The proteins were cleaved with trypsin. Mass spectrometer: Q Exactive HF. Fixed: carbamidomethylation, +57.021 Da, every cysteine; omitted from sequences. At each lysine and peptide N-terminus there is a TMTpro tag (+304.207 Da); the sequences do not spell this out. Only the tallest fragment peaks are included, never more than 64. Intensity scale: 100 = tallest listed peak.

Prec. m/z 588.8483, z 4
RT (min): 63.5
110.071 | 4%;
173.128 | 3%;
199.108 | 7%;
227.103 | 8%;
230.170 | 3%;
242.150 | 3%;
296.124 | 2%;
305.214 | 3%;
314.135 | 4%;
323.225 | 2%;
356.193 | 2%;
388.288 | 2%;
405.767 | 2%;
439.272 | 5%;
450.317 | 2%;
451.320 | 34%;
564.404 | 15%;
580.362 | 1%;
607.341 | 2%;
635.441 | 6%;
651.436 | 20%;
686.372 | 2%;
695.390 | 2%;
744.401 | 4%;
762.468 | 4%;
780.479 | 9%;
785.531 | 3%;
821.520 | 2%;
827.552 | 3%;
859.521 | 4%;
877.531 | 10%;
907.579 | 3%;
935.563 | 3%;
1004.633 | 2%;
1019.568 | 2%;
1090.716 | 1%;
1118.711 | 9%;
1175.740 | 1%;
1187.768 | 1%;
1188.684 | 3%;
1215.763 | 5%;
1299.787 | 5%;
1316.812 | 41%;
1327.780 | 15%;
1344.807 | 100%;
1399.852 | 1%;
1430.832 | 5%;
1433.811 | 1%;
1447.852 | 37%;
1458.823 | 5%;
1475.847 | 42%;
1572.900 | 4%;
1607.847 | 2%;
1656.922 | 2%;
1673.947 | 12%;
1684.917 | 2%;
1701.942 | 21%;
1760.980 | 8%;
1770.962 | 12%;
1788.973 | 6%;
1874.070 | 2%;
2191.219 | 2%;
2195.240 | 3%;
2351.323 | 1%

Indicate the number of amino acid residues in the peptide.
The peptide has 15 residues.

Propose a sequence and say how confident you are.
#1 RLPRPPPPEMPESLK (confidence 99%)

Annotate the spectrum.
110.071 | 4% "none";
173.128 | 3% "none";
199.108 | 7% "int PE-28";
227.103 | 8% "int PE";
230.170 | 3% "none";
242.150 | 3% "none";
296.124 | 2% "int PES-18";
305.214 | 3% "tag ion";
314.135 | 4% "int PES";
323.225 | 2% "none";
356.193 | 2% "none";
388.288 | 2% "none";
405.767 | 2% "b4-17^2";
439.272 | 5% "y5^2";
450.317 | 2% "none";
451.320 | 34% "y1";
564.404 | 15% "y2";
580.362 | 1% "none";
607.341 | 2% "none";
635.441 | 6% "none";
651.436 | 20% "y3";
686.372 | 2% "none";
695.390 | 2% "none";
744.401 | 4% "none";
762.468 | 4% "y4-18";
780.479 | 9% "y4";
785.531 | 3% "none";
821.520 | 2% "none";
827.552 | 3% "b4";
859.521 | 4% "y5-18";
877.531 | 10% "y5";
907.579 | 3% "b5-17";
935.563 | 3% "none";
1004.633 | 2% "b6-17";
1019.568 | 2% "none";
1090.716 | 1% "a7";
1118.711 | 9% "b7";
1175.740 | 1% "none";
1187.768 | 1% "a8";
1188.684 | 3% "none";
1215.763 | 5% "b8";
1299.787 | 5% "none";
1316.812 | 41% "a9";
1327.780 | 15% "b9-17";
1344.807 | 100% "b9";
1399.852 | 1% "none";
1430.832 | 5% "none";
1433.811 | 1% "none";
1447.852 | 37% "a10";
1458.823 | 5% "b10-17";
1475.847 | 42% "b10";
1572.900 | 4% "b11";
1607.847 | 2% "none";
1656.922 | 2% "none";
1673.947 | 12% "a12";
1684.917 | 2% "b12-17";
1701.942 | 21% "b12";
1760.980 | 8% "y13-18";
1770.962 | 12% "b13-18";
1788.973 | 6% "b13";
1874.070 | 2% "none";
2191.219 | 2% "none";
2195.240 | 3% "none";
2351.323 | 1% "none"

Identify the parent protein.
Solute carrier family 25 member 3 (Slc25a3, P16036), residues 335 to 349.